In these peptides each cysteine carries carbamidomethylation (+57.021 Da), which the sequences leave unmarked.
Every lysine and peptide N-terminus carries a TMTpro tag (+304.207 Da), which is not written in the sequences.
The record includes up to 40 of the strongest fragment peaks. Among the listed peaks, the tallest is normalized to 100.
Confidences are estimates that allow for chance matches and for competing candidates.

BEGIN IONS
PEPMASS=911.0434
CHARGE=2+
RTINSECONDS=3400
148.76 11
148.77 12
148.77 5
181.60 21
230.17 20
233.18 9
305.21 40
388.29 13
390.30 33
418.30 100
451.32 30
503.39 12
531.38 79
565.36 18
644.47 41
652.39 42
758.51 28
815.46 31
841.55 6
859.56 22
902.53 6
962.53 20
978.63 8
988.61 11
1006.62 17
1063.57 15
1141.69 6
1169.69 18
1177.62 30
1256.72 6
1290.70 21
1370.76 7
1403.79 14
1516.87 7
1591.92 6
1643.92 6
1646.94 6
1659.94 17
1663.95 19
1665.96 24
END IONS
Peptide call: LIINTFYSNK - confident, 99%
Formula: C73[13C]14H139N15[15N]4O22 | Calculated mass: 1820.0693 Da | Bonds covered: 9 of 9 | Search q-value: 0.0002 | Observed mass: 1820.072 Da | Specificity: one end was not made by the enzyme
Fragment matches: [(305.21, "tag ion"), (390.30, "a1"), (418.30, "b1"), (451.32, "y1"), (503.39, "a2"), (531.38, "b2"), (565.36, "y2"), (644.47, "b3"), (652.39, "y3"), (758.51, "b4"), (815.46, "y4"), (841.55, "b5-18"), (859.56, "b5"), (902.53, "precursor-17^2"), (962.53, "y5"), (978.63, "a6"), (988.61, "b6-18"), (1006.62, "b6"), (1063.57, "y6"), (1141.69, "a7"), (1169.69, "b7"), (1177.62, "y7"), (1256.72, "b8"), (1290.70, "y8"), (1370.76, "b9"), (1403.79, "y9")]

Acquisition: The sample was sourced from Mus musculus. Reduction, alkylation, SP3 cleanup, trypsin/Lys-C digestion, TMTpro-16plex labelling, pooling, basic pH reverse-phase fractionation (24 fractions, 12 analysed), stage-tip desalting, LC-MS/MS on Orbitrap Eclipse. Experimental condition: multiplex: pooled TMTpro-16plex channels of mixed experimental conditions. The enzyme used for digestion was trypsin. For these measurements the instrument was Orbitrap Eclipse and fragmentation was done by HCD.